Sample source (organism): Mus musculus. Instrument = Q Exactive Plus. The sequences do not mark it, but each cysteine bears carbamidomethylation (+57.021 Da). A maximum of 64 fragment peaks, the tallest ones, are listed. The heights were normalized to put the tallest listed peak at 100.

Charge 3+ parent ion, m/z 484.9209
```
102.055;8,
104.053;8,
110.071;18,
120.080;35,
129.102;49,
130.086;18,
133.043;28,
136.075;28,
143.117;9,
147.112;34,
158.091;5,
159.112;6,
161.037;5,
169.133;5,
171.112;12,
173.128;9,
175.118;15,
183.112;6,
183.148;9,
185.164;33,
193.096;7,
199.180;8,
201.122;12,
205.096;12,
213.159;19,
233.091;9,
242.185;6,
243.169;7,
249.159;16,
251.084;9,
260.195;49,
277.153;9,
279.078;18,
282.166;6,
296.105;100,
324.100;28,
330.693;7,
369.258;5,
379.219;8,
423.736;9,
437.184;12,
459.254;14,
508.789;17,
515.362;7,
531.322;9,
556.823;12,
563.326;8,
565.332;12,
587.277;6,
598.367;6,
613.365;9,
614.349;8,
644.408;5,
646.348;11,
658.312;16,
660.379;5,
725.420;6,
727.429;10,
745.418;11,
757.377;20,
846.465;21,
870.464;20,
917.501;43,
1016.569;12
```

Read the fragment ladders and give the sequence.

At charge 3+, a precursor m/z of 484.9209 gives a neutral mass of 1451.741 Da.

Here is the y series, read from the C-terminus and starting from water plus a proton (19.018):
y1 147.112: +128.094 = K
y2 260.195: +113.083 = L/I
y4 531.322: +271.127 = a gap, perhaps D + R
y5 646.348: +115.026 = D
y6 745.418: +99.070 = V
y7 846.465: +101.047 = T
y8 917.501: +71.036 = A
y9 1016.569: +99.068 = V
From the final y ion to the whole peptide (MH+): 436.18 = an unresolved gap

The b-ion series, read from the N-terminus, with a start of 1.007 (one proton):
b2 324.100: +323.093 = a gap, perhaps C(+57.02) + Y
b3 437.184: +113.084 = L/I

Putting the steps together: <gap 323.093>LVATVD<gap 271.127>LK. This is not a full sequence. Leu and Ile weigh the same, so both are written L.

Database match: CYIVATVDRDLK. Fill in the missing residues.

- C[+57.0215]Y: calculated 323.094, observed 323.093
- RD: calculated 271.128, observed 271.127
Peptide mass: 1451.744 Da (calculated).

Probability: 99%
Peak identities: 129.102 [y_1-H2O], 130.086 [y_1-NH3], 133.043 [a_1], 136.075 [imm(Y)], 143.117 [internal-VA-CO], 147.112 [y_1], 171.112 [internal-VA], 173.128 [internal-TV-CO], 183.112 [internal-TV-H2O], 185.164 [internal-IV-CO], 201.122 [internal-TV], 213.159 [internal-IV], 242.185 [y_2-H2O], 243.169 [y_2-NH3], 249.159 [internal-YI-CO], 260.195 [y_2], 277.153 [internal-YI], 296.105 [a_2], 324.100 [b_2], 423.736 [y_7(2+)], 437.184 [b_3], 459.254 [y_8(2+)], 508.789 [y_9(2+)], 531.322 [y_4], 565.332 [y_10(2+)], 646.348 [y_5], 745.418 [y_6], 846.465 [y_7], 917.501 [y_8], 1016.569 [y_9]